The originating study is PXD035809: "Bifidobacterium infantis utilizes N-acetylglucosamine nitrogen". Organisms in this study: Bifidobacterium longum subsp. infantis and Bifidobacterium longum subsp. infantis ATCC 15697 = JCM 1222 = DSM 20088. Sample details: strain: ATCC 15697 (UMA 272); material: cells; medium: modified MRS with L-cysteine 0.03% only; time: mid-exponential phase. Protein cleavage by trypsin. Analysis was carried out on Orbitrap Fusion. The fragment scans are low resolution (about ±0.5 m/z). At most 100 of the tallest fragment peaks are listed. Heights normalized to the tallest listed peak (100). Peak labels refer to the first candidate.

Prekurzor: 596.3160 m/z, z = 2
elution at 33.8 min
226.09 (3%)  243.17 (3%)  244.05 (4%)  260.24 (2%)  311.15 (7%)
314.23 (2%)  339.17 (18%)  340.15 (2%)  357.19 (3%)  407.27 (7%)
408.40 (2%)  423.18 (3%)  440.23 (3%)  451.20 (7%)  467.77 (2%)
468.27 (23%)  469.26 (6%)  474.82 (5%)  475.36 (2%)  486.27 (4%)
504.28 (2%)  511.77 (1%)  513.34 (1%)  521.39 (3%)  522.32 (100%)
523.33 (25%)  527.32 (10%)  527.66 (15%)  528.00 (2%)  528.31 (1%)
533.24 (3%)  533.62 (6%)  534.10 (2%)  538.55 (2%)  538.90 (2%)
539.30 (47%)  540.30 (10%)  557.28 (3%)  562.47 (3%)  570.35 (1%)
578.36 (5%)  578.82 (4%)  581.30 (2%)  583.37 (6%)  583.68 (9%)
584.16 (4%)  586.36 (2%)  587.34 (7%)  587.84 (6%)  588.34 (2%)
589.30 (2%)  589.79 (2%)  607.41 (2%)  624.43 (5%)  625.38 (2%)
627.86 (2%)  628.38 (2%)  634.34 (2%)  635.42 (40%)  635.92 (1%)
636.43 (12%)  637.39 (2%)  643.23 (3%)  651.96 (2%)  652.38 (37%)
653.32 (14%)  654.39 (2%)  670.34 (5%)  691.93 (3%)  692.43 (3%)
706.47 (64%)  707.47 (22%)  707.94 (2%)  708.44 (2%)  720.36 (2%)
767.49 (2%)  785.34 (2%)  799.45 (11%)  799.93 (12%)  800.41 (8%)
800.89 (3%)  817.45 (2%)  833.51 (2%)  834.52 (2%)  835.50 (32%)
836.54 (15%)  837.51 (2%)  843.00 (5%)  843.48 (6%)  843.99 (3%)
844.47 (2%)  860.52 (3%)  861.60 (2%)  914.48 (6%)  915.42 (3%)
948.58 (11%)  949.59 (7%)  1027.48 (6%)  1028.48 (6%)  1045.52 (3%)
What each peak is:
- 260.24: y2 +LK
- 407.27: y3 +F
- 522.32: y4 +D
- 635.42: y5 +I
- 706.47: y6 +A
- 835.50: y7 +E
- 948.58: y8 +L
- 474.82: y8(2+)
- 244.05: b2 +EN
- 357.19: b3 +L
- 486.27: b4 +E
- 557.28: b5 +A
- 670.34: b6 +I
- 1045.52: b9 +DFL
- 243.17: y2-NH3
- 226.09: b2-H2O
- 339.17: b3-H2O
- 468.27: b4-H2O
- 539.30: b5-H2O
- 652.38: b6-H2O
- 914.48: b8-H2O
- 1027.48: b9-H2O
- 408.40: y3 13C
- 523.33: y4 13C
- 707.47: y6 13C
- 836.54: y7 13C
- 949.59: y8 13C
Hits:
- ENLEAIDFLK (prob. 99%)
Modified residues: none
Molecular formula: C54H86N12O18
Matched intensity: 63%
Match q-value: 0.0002
Protein match: 1,4-alpha-glucan branching enzyme GlgB (glgB, Q8G5L0)
Position in protein: 444-453